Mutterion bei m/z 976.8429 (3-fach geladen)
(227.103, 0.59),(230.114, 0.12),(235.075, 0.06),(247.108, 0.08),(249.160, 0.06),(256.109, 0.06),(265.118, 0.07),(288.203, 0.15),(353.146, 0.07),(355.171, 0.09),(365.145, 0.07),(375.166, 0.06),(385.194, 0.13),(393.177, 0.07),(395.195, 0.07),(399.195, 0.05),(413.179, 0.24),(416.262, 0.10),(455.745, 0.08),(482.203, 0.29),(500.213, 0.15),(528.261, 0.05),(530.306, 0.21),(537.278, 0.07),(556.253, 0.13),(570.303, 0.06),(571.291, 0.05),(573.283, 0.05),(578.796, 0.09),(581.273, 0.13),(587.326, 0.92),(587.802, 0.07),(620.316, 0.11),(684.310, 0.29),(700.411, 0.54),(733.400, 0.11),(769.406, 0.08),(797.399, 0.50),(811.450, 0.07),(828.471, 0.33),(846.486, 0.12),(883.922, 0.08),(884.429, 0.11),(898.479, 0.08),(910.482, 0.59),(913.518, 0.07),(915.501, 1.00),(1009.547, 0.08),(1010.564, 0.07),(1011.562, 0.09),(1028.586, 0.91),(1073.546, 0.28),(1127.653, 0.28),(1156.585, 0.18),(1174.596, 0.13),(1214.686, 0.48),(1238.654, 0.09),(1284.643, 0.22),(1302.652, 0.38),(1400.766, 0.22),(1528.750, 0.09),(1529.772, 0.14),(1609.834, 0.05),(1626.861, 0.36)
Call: M(ox)SALHQIIYTQPEWSVLSQIGNQLR (confidence 99%)
Monoisotopic mass: 2927.4964 Da
Precursor mass error: +3.6 ppm
Matched intensity: 87%
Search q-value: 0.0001
Source protein: Vitellogenin-6 (vit-6, P18948)
Position in protein: 606-630
Measured neutral mass: 2927.507 Da
Order not shown by the fragments: M1-S2, A3-H5, P12-E13, L24-R25
Peak assignments:
y2 288.20
y3 416.26
y4 530.31
y5 587.33
y6 700.41
y7 828.47
y8 915.50
y9 1028.59
y10 1127.65
y11 1214.69
y12 1400.77
y14 1626.86
b2 235.08
b5 556.25
b6 684.31
b7 797.40
b8 910.48
b8(2+) 455.75
b9 1073.55
b9(2+) 537.28
b10 1174.60
b10(2+) 587.80
b11 1302.65
b13 1528.75
y5-NH3 570.30
y7-NH3 811.45
y8-NH3 898.48
y9-NH3 1011.56
y14-NH3 1609.83
b6-CH4SO 620.32
b7-CH4SO 733.40
b8-CH4SO 846.49
b9-CH4SO 1009.55
b10-H2O 1156.59
b10-H2O(2+) 578.80
b11-CH4SO 1238.65
b11-H2O 1284.64
a5 528.26
a7 769.41
internal PE 227.10
internal TQ 230.11
internal YT-H2O 247.11
internal YT 265.12
internal YTQ-H2O 375.17
internal YTQ 393.18
internal PEW 413.18
internal PEWS 500.21

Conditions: Organisms in this study: Caenorhabditis elegans and Homo sapiens. The proteins underwent trypsin digestion. Which instrument and fragmentation? Q Exactive HF and HCD.